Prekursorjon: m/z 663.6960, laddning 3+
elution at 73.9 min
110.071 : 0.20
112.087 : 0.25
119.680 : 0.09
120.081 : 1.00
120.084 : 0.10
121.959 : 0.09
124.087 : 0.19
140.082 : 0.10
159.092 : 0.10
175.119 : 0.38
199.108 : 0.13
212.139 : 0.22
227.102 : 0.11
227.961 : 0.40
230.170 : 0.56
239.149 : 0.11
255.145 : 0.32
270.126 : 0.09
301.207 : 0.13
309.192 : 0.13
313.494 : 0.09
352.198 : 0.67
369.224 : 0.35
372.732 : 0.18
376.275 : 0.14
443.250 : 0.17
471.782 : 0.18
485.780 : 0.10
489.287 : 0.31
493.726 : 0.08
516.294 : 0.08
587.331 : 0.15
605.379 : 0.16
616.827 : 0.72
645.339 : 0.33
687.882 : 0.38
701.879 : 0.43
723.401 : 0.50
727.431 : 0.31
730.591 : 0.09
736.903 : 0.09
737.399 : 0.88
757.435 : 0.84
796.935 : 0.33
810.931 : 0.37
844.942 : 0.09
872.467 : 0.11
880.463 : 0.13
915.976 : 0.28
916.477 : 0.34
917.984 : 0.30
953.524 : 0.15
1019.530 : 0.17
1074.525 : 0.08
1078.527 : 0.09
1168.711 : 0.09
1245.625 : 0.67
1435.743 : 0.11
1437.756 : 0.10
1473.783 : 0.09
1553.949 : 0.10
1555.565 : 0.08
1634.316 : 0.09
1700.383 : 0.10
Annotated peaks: 175.119 (y1 +R); 369.224 (y3 +PP); 516.294 (y4 +F); 587.331 (y5 +A); 757.435 (y7 +GL); 872.467 (y8 +D); 1019.530 (y9 +F); 1245.625 (y11 +PQ[+0.9840]); 844.942 (y15^2); 301.207 (b1 +[+229.1629]-A); 489.287 (b3 +TS); 372.732 (b5^2 +VR); 485.780 (b7^2 +PQ[+0.9840]); 616.827 (b9^2 +FD); 645.339 (b10^2 +G); 701.879 (b11^2 +L); 1473.783 (b12 +A); 737.399 (b12^2); 810.931 (b13^2 +F); 255.145 (y2-17); 352.198 (y3-17); 727.431 (b5-17); 953.524 (b7-17); 199.108 (int PQ[+0.9840]-28); 227.102 (int PQ[+0.9840]); 112.087 (imm R-17); 120.081 (imm F); 230.170 (cleaved tag)
Rank 1: [+229.1629]-ATSVRPQ[+0.9840]FDGLAFPPR
Est. probability: 0.98
Chemical formula: C88[13C]4H142N23[15N]O25
Calculated monoisotopic mass: 1988.0683 Da
Share of listed intensity explained: 62%
Bond coverage: 11 of 15
Residues the ladder does not order: T2-S3, V4-R5, P6-Q7

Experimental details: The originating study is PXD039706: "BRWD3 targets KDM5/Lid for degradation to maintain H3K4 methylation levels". This one is from Drosophila melanogaster. 18-24 h embryos lysed in NP40 buffer; anti-HA magnetic bead IP; methanol/chloroform precipitation, trypsin digestion, TMT10plex labelling, pooled; MudPIT (C18/SCX) nanoLC-MS/MS with data-dependent HCD on Orbitrap. Recorded for this sample: material: embryos; time: 18-24 h after egg laying; extract: anti-HA immunoprecipitation; mixed conditions: BRWD3-HA IP and Oregon-R control IP, 3 replicates each. The proteins had been digested by trypsin. Note that the data were acquired on Orbitrap Fusion with HCD fragmentation.